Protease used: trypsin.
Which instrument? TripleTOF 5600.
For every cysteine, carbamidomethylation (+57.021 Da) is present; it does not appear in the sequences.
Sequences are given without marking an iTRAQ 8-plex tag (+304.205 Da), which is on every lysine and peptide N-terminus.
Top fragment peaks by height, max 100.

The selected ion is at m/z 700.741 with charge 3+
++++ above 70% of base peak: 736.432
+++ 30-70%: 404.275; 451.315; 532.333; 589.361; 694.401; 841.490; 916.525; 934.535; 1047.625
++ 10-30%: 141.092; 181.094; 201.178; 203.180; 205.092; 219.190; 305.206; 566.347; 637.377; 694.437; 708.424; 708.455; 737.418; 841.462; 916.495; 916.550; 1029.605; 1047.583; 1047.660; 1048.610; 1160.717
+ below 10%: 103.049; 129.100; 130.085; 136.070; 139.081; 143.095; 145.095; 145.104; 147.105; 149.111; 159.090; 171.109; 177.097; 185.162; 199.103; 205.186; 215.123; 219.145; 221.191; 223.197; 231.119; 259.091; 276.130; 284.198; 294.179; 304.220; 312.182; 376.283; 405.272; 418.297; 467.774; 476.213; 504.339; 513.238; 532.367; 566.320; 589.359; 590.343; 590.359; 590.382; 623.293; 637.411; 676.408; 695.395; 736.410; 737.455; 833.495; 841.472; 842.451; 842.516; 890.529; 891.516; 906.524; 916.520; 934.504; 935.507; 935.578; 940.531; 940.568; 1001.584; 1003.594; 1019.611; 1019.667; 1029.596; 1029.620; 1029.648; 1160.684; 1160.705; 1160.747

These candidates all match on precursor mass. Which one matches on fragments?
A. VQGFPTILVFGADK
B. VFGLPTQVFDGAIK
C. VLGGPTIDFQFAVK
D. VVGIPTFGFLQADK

Candidate A.

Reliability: 0.99
Peak annotations:
376.283 a1
404.275 b1
451.315 y1
504.339 a2
532.333 b2
566.320 y13+++
566.347 y2
589.361 b3
590.359 b3 13C
637.377 y3
694.401 y4
736.432 b4
833.495 b5
841.472 y5
916.520 b6-H2O
934.535 b6
940.531 y6
1029.605 b7-H2O
1047.625 b7
1160.705 b8